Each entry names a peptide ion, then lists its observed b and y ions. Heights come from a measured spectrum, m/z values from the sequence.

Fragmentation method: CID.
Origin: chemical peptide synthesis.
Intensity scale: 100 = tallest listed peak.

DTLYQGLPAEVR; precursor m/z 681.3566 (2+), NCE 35
217.082 [1] "b2"
274.187 [5] "y2"
330.166 [8] "b3"
371.216 [1] "y7(2+)"
403.230 [3] "y3"
435.246 [2] "y8(2+)"
474.267 [1] "y4"
493.229 [15] "b4"
516.777 [9] "y9(2+)"
571.320 [100] "y5"
573.319 [10] "y10(2+)"
621.288 [14] "b5"
623.843 [1] "y11(2+)"
678.309 [1] "b6"
684.404 [1] "y6"
741.425 [52] "y7"
791.393 [47] "b7"
869.484 [35] "y8"
888.446 [1] "b8"
959.483 [2] "b9"
1032.547 [12] "y9"
1088.526 [4] "b10"
1145.631 [1] "y10"
1187.594 [2] "b11"
1246.679 [1] "y11"

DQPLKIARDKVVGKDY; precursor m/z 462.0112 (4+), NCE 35
182.081 [1] "y1"
244.093 [4] "b2"
270.157 [1] "y7(3+)"
291.150 [1] "y5(2+)"
291.666 [1] "b5(2+)"
297.108 [1] "y2"
308.187 [1] "b8(3+)"
308.499 [1] "y8(3+)"
340.684 [1] "y6(2+)"
341.146 [1] "b3"
346.529 [1] "b9(3+)"
348.208 [1] "b6(2+)"
360.533 [1] "y9(3+)"
383.727 [1] "b7(2+)"
384.212 [1] "y10(3+)"
389.228 [1] "b10(3+)"
404.732 [1] "y7(2+)"
422.251 [2] "b11(3+)"
425.203 [1] "y3"
455.273 [1] "b12(3+)"
461.777 [1] "b8(2+)"
462.245 [1] "y8(2+)"
464.605 [1] "y12(3+)"
474.281 [2] "b13(3+)"
482.225 [2] "y4"
502.300 [2] "y13(3+)"
516.979 [1] "b14(3+)"
519.291 [1] "b9(2+)"
534.651 [100] "y14(3+)"
540.296 [1] "y9(2+)"
555.321 [3] "b15(3+)"
575.814 [1] "y10(2+)"
577.337 [1] "y15(3+)"
581.293 [3] "y5"
582.325 [1] "b5"
583.338 [3] "b10(2+)"
632.356 [2] "y11(2+)"
632.872 [2] "b11(2+)"
680.361 [1] "y6"
682.406 [1] "b12(2+)"
695.409 [1] "b6"
696.404 [3] "y12(2+)"
710.917 [1] "b13(2+)"
752.946 [1] "y13(2+)"
766.446 [1] "b7"
808.456 [1] "y7"
922.547 [1] "b8"
923.483 [1] "y8"
1037.574 [1] "b9"

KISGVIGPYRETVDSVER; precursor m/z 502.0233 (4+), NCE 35
165.113 [1] "b3(2+)"
175.119 [6] "y1"
202.119 [1] "y3(2+)"
242.186 [2] "b2"
243.158 [1] "b5(2+)"
245.635 [4] "y4(2+)"
299.700 [15] "b6(2+)"
303.148 [14] "y5(2+)"
304.162 [16] "y2"
328.211 [40] "b7(2+)"
329.218 [6] "b3"
352.682 [5] "y6(2+)"
357.882 [2] "b10(3+)"
364.188 [2] "y9(3+)"
376.737 [4] "b8(2+)"
386.240 [6] "b4"
400.896 [6] "b11(3+)"
403.206 [10] "y7(2+)"
403.230 [10] "y3"
434.579 [13] "b12(3+)"
450.893 [64] "y11(3+)"
458.269 [11] "b9(2+)"
467.727 [10] "y8(2+)"
469.900 [93] "y12(3+)"
485.308 [69] "b5"
490.262 [42] "y4"
505.944 [1] "b14(3+)"
507.595 [3] "y13(3+)"
534.954 [13] "b15(3+)"
536.319 [4] "b10(2+)"
540.618 [5] "y14(3+)"
559.625 [4] "y15(3+)"
567.977 [8] "b16(3+)"
588.636 [9] "y16(3+)"
598.392 [37] "b6"
605.289 [41] "y5"
610.991 [5] "b17(3+)"
626.330 [11] "y17(3+)"
627.310 [10] "y10(2+)"
651.364 [34] "b12(2+)"
655.414 [22] "b7"
675.836 [100] "y11(2+)"
700.898 [39] "b13(2+)"
704.347 [82] "y12(2+)"
704.357 [82] "y6"
752.466 [3] "b8"
758.412 [10] "b14(2+)"
760.889 [3] "y13(2+)"
801.928 [3] "b15(2+)"
805.405 [1] "y7"
810.423 [1] "y14(2+)"
851.462 [1] "b16(2+)"
915.530 [1] "b9"

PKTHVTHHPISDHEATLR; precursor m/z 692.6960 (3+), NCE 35
195.129 [1] "y3(2+)"
226.155 [7] "b2"
288.203 [1] "y2"
295.169 [1] "y5(2+)"
327.203 [3] "b3"
363.698 [5] "y6(2+)"
389.251 [2] "y3"
401.222 [1] "b7(2+)"
421.212 [2] "y7(2+)"
460.288 [17] "y4"
464.262 [7] "b4"
464.728 [7] "y8(2+)"
469.751 [24] "b8(2+)"
518.278 [3] "b9(2+)"
521.270 [3] "y9(2+)"
563.330 [10] "b5"
569.796 [69] "y10(2+)"
574.820 [10] "b10(2+)"
589.330 [10] "y5"
638.326 [26] "y11(2+)"
664.378 [5] "b6"
675.849 [14] "b12(2+)"
706.855 [5] "y12(2+)"
726.389 [40] "y6"
744.379 [5] "b13(2+)"
757.379 [18] "y13(2+)"
801.437 [19] "b7"
806.913 [25] "y14(2+)"
808.900 [11] "b14(2+)"
841.416 [9] "y7"
844.419 [2] "b15(2+)"
875.443 [60] "y15(2+)"
894.942 [3] "b16(2+)"
925.966 [100] "y16(2+)"
928.448 [36] "y8"
938.495 [41] "b8"
951.484 [7] "b17(2+)"
990.014 [4] "y17(2+)"
1041.532 [7] "y9"
1138.585 [56] "y10"
1148.632 [1] "b10"
1235.664 [1] "b11"
1275.644 [5] "y11"
1350.691 [2] "b12"
1412.703 [1] "y12"
1513.751 [1] "y13"

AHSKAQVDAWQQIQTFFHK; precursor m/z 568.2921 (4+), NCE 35
165.761 [1] "b5(3+)"
208.447 [1] "b6(3+)"
209.103 [7] "b2"
216.124 [1] "y3(2+)"
227.124 [3] "y5(3+)"
248.137 [1] "b5(2+)"
284.172 [2] "y2"
289.658 [3] "y4(2+)"
296.135 [3] "b3"
303.491 [2] "b9(3+)"
307.504 [1] "y7(3+)"
312.167 [1] "b6(2+)"
340.182 [3] "y5(2+)"
350.191 [5] "y8(3+)"
361.701 [4] "b7(2+)"
365.517 [15] "b10(3+)"
392.877 [5] "y9(3+)"
404.211 [7] "y6(2+)"
408.204 [26] "b11(3+)"
419.214 [9] "b8(2+)"
424.230 [3] "b4"
431.240 [6] "y3"
450.890 [18] "b12(3+)"
454.733 [18] "b9(2+)"
454.903 [18] "y10(3+)"
460.753 [9] "y7(2+)"
478.582 [5] "y11(3+)"
488.585 [14] "b13(3+)"
495.267 [10] "b5"
516.925 [9] "y12(3+)"
531.271 [8] "b14(3+)"
547.773 [46] "b10(2+)"
578.309 [9] "y4"
588.812 [6] "y9(2+)"
611.802 [37] "b11(2+)"
616.313 [4] "y15(3+)"
623.326 [8] "b6"
675.831 [100] "b12(2+)"
679.356 [36] "y5"
681.851 [16] "y10(2+)"
708.685 [21] "b18(3+)"
717.370 [12] "y11(2+)"
722.394 [9] "b7"
732.373 [14] "b13(2+)"
733.708 [9] "y18(3+)"
774.883 [9] "y12(2+)"
796.402 [7] "b14(2+)"
807.415 [54] "y6"
824.418 [8] "y13(2+)"
837.421 [6] "b8"
846.926 [3] "b15(2+)"
888.447 [4] "y14(2+)"
908.458 [6] "b9"
920.460 [19] "b16(2+)"
920.499 [19] "y7"
993.995 [3] "b17(2+)"
1031.529 [1] "y17(2+)"
1048.557 [7] "y8"
1094.538 [2] "b10"
1176.616 [1] "y9"

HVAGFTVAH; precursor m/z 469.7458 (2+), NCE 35
156.077 [18] "y1"
183.100 [1] "b4(2+)"
214.119 [1] "y4(2+)"
227.114 [9] "y2"
237.135 [51] "b2"
307.158 [1] "b6(2+)"
308.172 [4] "b3"
316.164 [1] "y6(2+)"
326.182 [2] "y3"
356.692 [2] "b7(2+)"
365.193 [1] "b4"
392.211 [1] "b8(2+)"
401.216 [1] "y8(2+)"
427.230 [3] "y4"
512.262 [3] "b5"
574.298 [2] "y5"
613.309 [3] "b6"
631.320 [12] "y6"
702.357 [100] "y7"
712.378 [7] "b7"
783.415 [36] "b8"
801.425 [16] "y8"

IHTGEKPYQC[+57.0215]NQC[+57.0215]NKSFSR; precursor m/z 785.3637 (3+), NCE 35
251.150 [28] "b2"
262.151 [1] "y2"
352.198 [6] "b3"
369.698 [1] "y6(2+)"
409.219 [3] "y3"
463.740 [1] "b8(2+)"
496.251 [11] "y4"
513.743 [4] "y8(2+)"
538.262 [5] "b5"
570.764 [3] "y9(2+)"
607.785 [4] "b10(2+)"
624.346 [7] "y5"
650.780 [6] "y10(2+)"
664.806 [3] "b11(2+)"
666.357 [10] "b6"
728.836 [6] "b12(2+)"
738.389 [5] "y6"
763.410 [13] "b7"
796.341 [1] "y12(2+)"
844.867 [59] "y13(2+)"
865.872 [2] "b14(2+)"
898.420 [8] "y7"
908.914 [19] "y14(2+)"
926.473 [2] "b8"
929.920 [3] "b15(2+)"
973.436 [10] "y15(2+)"
1001.947 [100] "y16(2+)"
1026.479 [8] "y8"
1046.970 [4] "b17(2+)"
1054.532 [9] "b9"
1090.486 [6] "b18(2+)"
1121.000 [1] "y18(2+)"
1140.521 [2] "y9"
1214.562 [1] "b10"
1300.552 [3] "y10"
1328.605 [1] "b11"
1428.611 [1] "y11"
1688.727 [2] "y13"

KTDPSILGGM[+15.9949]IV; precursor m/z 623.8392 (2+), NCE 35
230.150 [1] "b2"
231.170 [7] "y2"
345.177 [16] "b3"
378.206 [3] "y3"
378.219 [3] "b7(2+)"
435.227 [3] "y4"
435.240 [3] "b9(2+)"
442.230 [1] "b4"
492.249 [33] "y5"
508.758 [36] "b10(2+)"
529.262 [5] "b5"
565.300 [100] "b11(2+)"
605.333 [78] "y6"
642.346 [68] "b6"
718.417 [5] "y7"
755.430 [72] "b7"
805.449 [1] "y8"
812.451 [11] "b8"
869.473 [3] "b9"
902.502 [23] "y9"
1016.508 [29] "b10"
1017.529 [14] "y10"
1118.576 [1] "y11"
1129.592 [3] "b11"

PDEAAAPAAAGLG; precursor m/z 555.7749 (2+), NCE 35
189.123 [3] "y2"
213.087 [8] "b2"
246.145 [5] "y3"
317.182 [11] "y4"
342.130 [18] "b3"
388.219 [12] "y5"
413.167 [29] "b4"
459.256 [4] "y6"
484.204 [79] "b5"
556.309 [1] "y7"
627.346 [100] "y8"
652.294 [4] "b7"
698.383 [6] "y9"
723.331 [10] "b8"
769.420 [2] "y10"
794.368 [18] "b9"
865.405 [15] "b10"
898.463 [1] "y11"
922.427 [48] "b11"
1013.490 [1] "y12"
1035.510 [1] "b12"

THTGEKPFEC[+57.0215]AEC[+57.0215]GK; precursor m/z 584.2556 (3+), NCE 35
199.095 [1] "b4(2+)"
204.134 [1] "y2"
239.114 [20] "b2"
247.107 [1] "y4(2+)"
327.664 [1] "b6(2+)"
340.162 [3] "b3"
362.641 [1] "y6(2+)"
364.165 [4] "y3"
376.190 [1] "b7(2+)"
397.183 [1] "b4"
427.163 [1] "y7(2+)"
449.725 [1] "b8(2+)"
493.208 [2] "y4"
514.246 [1] "b9(2+)"
526.226 [1] "b5"
549.223 [9] "y9(2+)"
564.245 [24] "y5"
594.261 [1] "b10(2+)"
613.271 [6] "y10(2+)"
629.780 [1] "b11(2+)"
654.321 [1] "b6"
677.792 [1] "y11(2+)"
694.301 [2] "b12(2+)"
706.303 [47] "y12(2+)"
724.275 [5] "y6"
751.373 [1] "b7"
756.827 [100] "y13(2+)"
774.316 [1] "b13(2+)"
802.827 [4] "b14(2+)"
825.356 [1] "y14(2+)"
853.318 [3] "y7"
898.442 [1] "b8"
1000.386 [1] "y8"
1027.484 [1] "b9"
1097.439 [8] "y9"
1187.515 [1] "b10"
1225.534 [1] "y10"
1258.552 [1] "b11"
1387.595 [1] "b12"
1411.598 [1] "y12"

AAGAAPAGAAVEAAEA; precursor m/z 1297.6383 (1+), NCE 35
439.230 [2] "b6"
510.267 [2] "b7"
567.289 [6] "b8"
589.283 [1] "y6"
638.326 [13] "b9"
660.320 [1] "y7"
709.363 [15] "b10"
731.357 [1] "y8"
788.378 [4] "y9"
808.431 [27] "b11"
859.416 [1] "y10"
937.474 [38] "b12"
956.468 [95] "y11"
1008.511 [55] "b13"
1027.505 [25] "y12"
1079.548 [69] "b14"
1098.543 [1] "y13"
1155.564 [12] "y14"
1208.591 [100] "b15"
1226.601 [5] "y15"

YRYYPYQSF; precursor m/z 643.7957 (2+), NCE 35
253.118 [44] "y2"
320.172 [16] "b2"
372.179 [1] "b5(2+)"
381.177 [14] "y3"
453.711 [3] "b6(2+)"
483.235 [19] "b3"
517.740 [29] "b7(2+)"
544.240 [7] "y4"
561.256 [100] "b8(2+)"
562.264 [2] "y8(2+)"
646.298 [1] "b4"
743.351 [5] "b5"
804.356 [4] "y6"
906.414 [25] "b6"
967.420 [9] "y7"
1034.473 [85] "b7"
1121.505 [18] "b8"
1123.521 [1] "y8"

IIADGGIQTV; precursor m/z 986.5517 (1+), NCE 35
298.213 [1] "b3"
347.193 [8] "y3"
413.239 [7] "b4"
460.277 [3] "y4"
470.261 [2] "b5"
517.298 [2] "y5"
527.282 [54] "b6"
574.320 [14] "y6"
640.366 [94] "b7"
689.346 [24] "y7"
760.384 [59] "y8"
768.425 [100] "b8"
869.473 [100] "b9"
873.468 [3] "y9"